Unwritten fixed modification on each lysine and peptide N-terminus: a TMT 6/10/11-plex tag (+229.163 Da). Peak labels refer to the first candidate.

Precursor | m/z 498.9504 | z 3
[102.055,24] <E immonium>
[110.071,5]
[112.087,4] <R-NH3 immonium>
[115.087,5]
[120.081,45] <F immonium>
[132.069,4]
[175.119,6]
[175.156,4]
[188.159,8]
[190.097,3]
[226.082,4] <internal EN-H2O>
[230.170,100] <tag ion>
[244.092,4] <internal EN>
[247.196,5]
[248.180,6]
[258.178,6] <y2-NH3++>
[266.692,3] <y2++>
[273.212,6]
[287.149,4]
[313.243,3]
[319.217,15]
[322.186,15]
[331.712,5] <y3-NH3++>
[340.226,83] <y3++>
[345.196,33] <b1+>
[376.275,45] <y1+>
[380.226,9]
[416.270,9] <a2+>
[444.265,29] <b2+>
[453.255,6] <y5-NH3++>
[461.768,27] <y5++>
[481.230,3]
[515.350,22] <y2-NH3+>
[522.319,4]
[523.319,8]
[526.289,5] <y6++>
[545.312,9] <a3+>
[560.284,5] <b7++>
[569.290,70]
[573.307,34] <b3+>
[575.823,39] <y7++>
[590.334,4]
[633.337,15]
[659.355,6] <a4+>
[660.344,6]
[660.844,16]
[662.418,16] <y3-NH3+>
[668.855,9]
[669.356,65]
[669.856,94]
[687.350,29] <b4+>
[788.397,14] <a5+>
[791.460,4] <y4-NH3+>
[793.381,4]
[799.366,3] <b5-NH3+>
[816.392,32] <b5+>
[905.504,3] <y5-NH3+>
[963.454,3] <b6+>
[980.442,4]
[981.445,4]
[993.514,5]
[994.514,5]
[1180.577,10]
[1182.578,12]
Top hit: DVENEFRK
Estimated confidence: confident, 99%
Modified residues: only the fixed ones; Intensity explained: 60%; Cleavages seen: 7 of 7; Protein: Serine/arginine-rich splicing factor 1 (PF3D7_0517300, Q8I3T5); Taxon: Plasmodium falciparum; Observed mass: 1493.829 Da; Order not fixed by the main ion series: none

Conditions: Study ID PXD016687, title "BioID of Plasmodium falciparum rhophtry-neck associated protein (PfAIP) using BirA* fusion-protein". The sample was taken from Plasmodium falciparum. Schizont-stage infected erythrocytes purified, lysed; streptavidin pull-down of biotinylated proteins, on-bead trypsin digestion, TMT6plex labelling and pooling; nanoLC C18 (HSS T3), Q Exactive Plus, positive DDA. Proteins were digested with trypsin.